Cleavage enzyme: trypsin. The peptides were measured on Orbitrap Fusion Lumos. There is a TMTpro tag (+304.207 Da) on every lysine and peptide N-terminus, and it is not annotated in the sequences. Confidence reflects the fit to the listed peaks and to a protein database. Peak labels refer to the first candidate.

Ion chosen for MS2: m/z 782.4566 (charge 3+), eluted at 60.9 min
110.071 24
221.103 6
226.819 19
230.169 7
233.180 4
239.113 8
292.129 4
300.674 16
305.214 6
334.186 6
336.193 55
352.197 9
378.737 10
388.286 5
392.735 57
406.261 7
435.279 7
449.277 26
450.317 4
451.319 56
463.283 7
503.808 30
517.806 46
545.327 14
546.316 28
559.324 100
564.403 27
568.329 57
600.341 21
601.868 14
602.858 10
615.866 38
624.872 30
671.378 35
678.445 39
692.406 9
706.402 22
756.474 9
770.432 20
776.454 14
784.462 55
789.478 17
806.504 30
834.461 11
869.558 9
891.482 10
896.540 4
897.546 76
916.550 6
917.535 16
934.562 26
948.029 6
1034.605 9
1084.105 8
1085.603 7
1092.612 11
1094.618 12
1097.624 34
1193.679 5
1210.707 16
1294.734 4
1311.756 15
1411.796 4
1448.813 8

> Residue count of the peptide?
It contains 15 residues.

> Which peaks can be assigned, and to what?
451.319 = y1 +K; 564.403 = y2 +L; 678.445 = y3 +N; 806.504 = y4 +Q; 934.562 = y5 +Q; 1097.624 = y6 +Y; 1210.707 = y7 +L; 1311.756 = y8 +T; 1448.813 = y9 +H; 406.261 = b1 +T; 463.283 = b2 +G; 600.341 = b3 +H; 300.674 = b3²⁺; 671.378 = b4 +A; 336.193 = b4²⁺; 784.462 = b5 +L; 392.735 = b5²⁺; 897.546 = b6 +L; 449.277 = b6²⁺; 1034.605 = b7 +H; 517.806 = b7²⁺; 568.329 = b8²⁺ +T; 624.872 = b9²⁺ +L; 1411.796 = b10 +Y; 706.402 = b10²⁺; 770.432 = b11²⁺ +Q; 834.461 = b12²⁺ +Q; 891.482 = b13²⁺ +N; 948.029 = b14²⁺ +L; 789.478 = y4-NH3; 917.535 = y5-NH3; 1193.679 = y7-NH3; 1294.734 = y8-NH3; 559.324 = b8-H2O²⁺; 615.866 = b9-H2O²⁺; 776.454 = precursor-H2O³⁺; 221.103 = int HT-H2O; 239.113 = int HT; 292.129 = int YQ; 334.186 = int LHT-H2O; 352.197 = int LHT; 110.071 = immonium H; 305.214 = intact tag

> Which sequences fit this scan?
TGHALLHTLYQQNLK
Estimated confidence: 99%

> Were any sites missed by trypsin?
No site was missed.